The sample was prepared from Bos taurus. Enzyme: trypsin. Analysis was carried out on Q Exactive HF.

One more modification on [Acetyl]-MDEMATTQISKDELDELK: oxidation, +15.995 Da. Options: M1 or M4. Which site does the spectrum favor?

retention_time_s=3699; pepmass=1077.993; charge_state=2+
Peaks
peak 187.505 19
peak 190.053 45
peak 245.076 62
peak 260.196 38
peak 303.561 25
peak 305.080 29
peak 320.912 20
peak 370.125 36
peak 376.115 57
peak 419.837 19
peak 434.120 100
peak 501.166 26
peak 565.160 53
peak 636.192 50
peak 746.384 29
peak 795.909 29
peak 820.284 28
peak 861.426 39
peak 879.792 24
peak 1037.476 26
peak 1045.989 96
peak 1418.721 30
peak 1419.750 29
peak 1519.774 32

Result: site M1, [Acetyl]-M[Oxidation]DEMATTQISKDELDELK. b1 at 190.053, b2 at 305.080 and b3 at 434.120 can be matched with the modification on M1, but not with it on M4.

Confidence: 0.99
Ions assigned: 190.053 (b1), 245.076 (int. DE), 260.196 (y2), 305.080 (b2), 370.125 (b3-CH4SO), 376.115 (int. DEM), 434.120 (b3), 565.160 (b4), 636.192 (b5), 746.384 (y6), 795.909 (y14++), 820.284 (b7-H2O), 861.426 (y7), 1045.989 (parent-CH4SO++), 1418.721 (y12), 1519.774 (y13)